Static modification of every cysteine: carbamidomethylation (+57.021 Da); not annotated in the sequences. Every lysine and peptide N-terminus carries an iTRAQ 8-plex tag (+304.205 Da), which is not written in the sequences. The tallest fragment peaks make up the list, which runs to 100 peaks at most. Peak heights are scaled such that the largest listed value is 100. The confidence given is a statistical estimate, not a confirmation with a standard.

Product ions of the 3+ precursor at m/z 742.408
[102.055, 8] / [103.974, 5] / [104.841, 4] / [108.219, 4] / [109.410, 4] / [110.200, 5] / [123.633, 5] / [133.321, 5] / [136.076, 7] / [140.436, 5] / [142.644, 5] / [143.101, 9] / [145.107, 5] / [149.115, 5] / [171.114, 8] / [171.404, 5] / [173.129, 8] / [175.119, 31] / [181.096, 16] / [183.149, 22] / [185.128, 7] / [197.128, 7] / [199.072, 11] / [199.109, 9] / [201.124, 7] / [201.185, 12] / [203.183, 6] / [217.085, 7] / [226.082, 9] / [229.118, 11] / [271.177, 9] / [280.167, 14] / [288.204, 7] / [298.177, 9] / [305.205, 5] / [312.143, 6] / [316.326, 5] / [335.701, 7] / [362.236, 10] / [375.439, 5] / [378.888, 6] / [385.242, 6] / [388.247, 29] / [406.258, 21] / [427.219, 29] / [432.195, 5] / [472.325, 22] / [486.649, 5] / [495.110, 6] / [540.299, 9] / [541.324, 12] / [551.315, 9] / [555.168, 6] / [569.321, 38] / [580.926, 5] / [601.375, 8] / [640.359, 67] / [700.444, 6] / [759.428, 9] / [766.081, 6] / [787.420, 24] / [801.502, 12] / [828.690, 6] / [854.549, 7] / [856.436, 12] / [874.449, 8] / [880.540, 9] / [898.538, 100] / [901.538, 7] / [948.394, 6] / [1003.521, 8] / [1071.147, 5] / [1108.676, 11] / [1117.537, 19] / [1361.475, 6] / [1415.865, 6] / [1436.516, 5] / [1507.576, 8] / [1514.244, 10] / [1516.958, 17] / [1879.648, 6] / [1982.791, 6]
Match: TYAFSENPLPTVEIAIR
P(correct): 99%
Next best: none found
Modifications: only the fixed ones
Molecular formula: C95[13C]7H161N24[15N]O30
Calculated monoisotopic mass: 2224.2046 Da
Intensity explained: 65%
Bonds covered: 14 of 16
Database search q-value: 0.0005
Source protein: SWI/SNF-related matrix-associated actin-dependent regulator of chromatin subfamily B member 1 (Smarcb1, A0ABK0KYM1)
Protein positions: 348-364
Neutral mass: 2224.202 Da
Order taken from the database: P8-L9, I14-A15
Marked peaks: 175.119 y1, 288.204 y2, 472.325 y4, 601.375 y5, 700.444 y6, 801.502 y7, 898.538 y8, 1108.676 y10, 406.258 b1, 569.321 b2, 640.359 b3, 787.420 b4, 874.449 b5, 1003.521 b6, 1117.537 b7, 271.177 y2-NH3, 880.540 y8-H2O, 551.315 b2-H2O, 856.436 b5-H2O, 541.324 a2, 759.428 a4, 171.114 int(PT-CO), 173.129 int(TV-CO), 181.096 int(PT-H2O), 185.128 int(IA), 199.072 int(SE-H2O), 199.109 int(PT), 201.124 int(TV), 217.085 int(SE), 229.118 int(VE), 280.167 int(PTV-H2O), 298.177 int(PTV), 427.219 int(PTVE), 540.299 int(PTVEI), 102.055 E immonium, 136.076 Y immonium

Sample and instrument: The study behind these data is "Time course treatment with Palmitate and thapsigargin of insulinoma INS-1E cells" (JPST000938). Source organism: Rattus rattus. The sample: material: INS-1E insulinoma cells; strain: INS-1E. Protease used: trypsin. Note that the data were acquired on LTQ Orbitrap Velos with HCD fragmentation.